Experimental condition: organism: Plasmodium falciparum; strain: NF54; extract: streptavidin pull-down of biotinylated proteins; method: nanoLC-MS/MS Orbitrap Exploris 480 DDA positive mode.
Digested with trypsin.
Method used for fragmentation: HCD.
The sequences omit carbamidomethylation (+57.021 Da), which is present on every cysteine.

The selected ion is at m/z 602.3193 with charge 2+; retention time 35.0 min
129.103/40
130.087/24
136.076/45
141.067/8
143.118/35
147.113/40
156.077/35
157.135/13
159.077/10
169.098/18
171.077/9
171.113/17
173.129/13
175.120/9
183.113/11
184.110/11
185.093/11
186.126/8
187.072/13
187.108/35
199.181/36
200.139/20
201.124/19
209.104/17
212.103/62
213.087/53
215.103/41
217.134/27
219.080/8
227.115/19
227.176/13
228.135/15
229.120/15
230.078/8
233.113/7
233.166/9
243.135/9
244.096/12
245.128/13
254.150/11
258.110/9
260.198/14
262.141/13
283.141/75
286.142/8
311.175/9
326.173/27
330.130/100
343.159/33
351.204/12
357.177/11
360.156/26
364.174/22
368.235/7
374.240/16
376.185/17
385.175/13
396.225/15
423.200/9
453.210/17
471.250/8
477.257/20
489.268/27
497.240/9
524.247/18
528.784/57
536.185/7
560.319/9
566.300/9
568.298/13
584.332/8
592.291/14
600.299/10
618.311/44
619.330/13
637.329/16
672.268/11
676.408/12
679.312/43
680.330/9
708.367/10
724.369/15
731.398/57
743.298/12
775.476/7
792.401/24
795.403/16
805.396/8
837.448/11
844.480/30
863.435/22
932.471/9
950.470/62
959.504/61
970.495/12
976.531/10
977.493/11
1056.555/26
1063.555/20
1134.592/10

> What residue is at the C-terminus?
Lysine (K).

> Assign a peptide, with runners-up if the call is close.
FPDILEINDK (confidence 99%)

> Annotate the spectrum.
147.11 (y(1) +K); 262.14 (y(2) +D); 376.19 (y(3) +N); 489.27 (y(4) +I); 618.31 (y(5) +E); 731.40 (y(6) +L); 844.48 (y(7) +I); 959.50 (y(8) +D); 1056.56 (y(9) +P); 528.78 (y(9) 2+); 245.13 (b(2) +FP); 360.16 (b(3) +D); 129.10 (y(1)-H2O); 130.09 (y(1)-NH3); 600.30 (y(5)-H2O); 217.13 (a(2)); 326.17 (internal PDI); 357.18 (internal EIN); 471.25 (internal DILE); 568.30 (internal PDILE)

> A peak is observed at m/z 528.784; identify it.
You are looking at y(9) 2+ at m/z 528.784, which corresponds to the last 9 residues (PDILEINDK), charge 2+.

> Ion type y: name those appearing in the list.
y1, y2, y3, y4, y5, y6, y7, y8 and y9.

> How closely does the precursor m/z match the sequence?
The error is +4.8 ppm, given a calculated m/z of 602.3164.